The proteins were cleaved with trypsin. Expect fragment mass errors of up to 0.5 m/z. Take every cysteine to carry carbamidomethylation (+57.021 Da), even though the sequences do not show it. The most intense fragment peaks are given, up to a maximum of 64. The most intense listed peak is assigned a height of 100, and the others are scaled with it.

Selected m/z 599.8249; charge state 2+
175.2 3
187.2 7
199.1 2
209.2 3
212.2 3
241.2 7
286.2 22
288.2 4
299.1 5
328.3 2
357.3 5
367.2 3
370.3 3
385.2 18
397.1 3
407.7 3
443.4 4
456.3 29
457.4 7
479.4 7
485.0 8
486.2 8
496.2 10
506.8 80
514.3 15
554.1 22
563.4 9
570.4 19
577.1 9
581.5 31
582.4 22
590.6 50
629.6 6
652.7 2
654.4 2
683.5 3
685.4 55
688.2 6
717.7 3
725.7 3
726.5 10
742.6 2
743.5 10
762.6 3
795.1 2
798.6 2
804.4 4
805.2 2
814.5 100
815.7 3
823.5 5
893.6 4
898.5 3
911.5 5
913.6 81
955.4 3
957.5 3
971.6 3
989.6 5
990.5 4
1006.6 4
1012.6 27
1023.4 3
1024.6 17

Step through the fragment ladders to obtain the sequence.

The precursor ion at m/z 599.8249 carries charge 2+, so its neutral mass is 1197.635 Da.

y ladder, starting at 19.018 for water plus a proton, read from the C-terminus:
y1 175.2: +156.2 = R
y2 288.2: +113.0 = L/I
y4 456.3: +168.1 = perhaps A + P (order unknown)
y5 570.4: +114.1 = N
y6 685.4: +115.0 = D
y7 814.5: +129.1 = E
y8 913.6: +99.1 = V
y9 1012.6: +99.0 = V
MH+ exceeds the last y ion by 186.0, corresponding to perhaps W, or A + D, or E + G, or S + V (order unknown)

The b series goes from the N-terminus, and its starting value is a proton (1.007):
b 187.2: +186.2 = perhaps W, or A + D, or E + G, or S + V (order unknown)
b 286.2: +99.0 = V
b 385.2: +99.0 = V
b 514.3: +129.1 = E
b 743.5: +229.2 = perhaps D + N, or K/Q + T (order unknown)
b 911.5: +168.0 = perhaps A + P (order unknown)
b 1024.6: +113.1 = L/I
From the last b ion to the whole peptide (MH+ - H2O): 156.0 = R

Result: [gap 186.2]VVEDN[gap 168.0]LR, incomplete where a mass is shown. L = Leu or Ile.

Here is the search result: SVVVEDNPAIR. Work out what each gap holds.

186.2: SV, 186.100 by calculation
168.0: PA, 168.090 by calculation
Its calculated mass is 1197.635 Da, and the precursor gives 1197.635.

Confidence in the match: 0.99
Fragment ions: 175.2 = y1, 288.2 = y2, 456.3 = y4, 570.4 = y5, 685.4 = y6, 814.5 = y7, 913.6 = y8, 1012.6 = y9, 506.8 = y9^2, 187.2 = b2, 286.2 = b3, 385.2 = b4, 514.3 = b5, 743.5 = b7, 911.5 = b9, 1024.6 = b10, 367.2 = b4-H2O, 496.2 = b5-H2O, 726.5 = b7-NH3, 823.5 = b8-NH3, 893.6 = b9-H2O, 1006.6 = b10-H2O, 357.3 = a4, 590.6 = precursor-H2O^2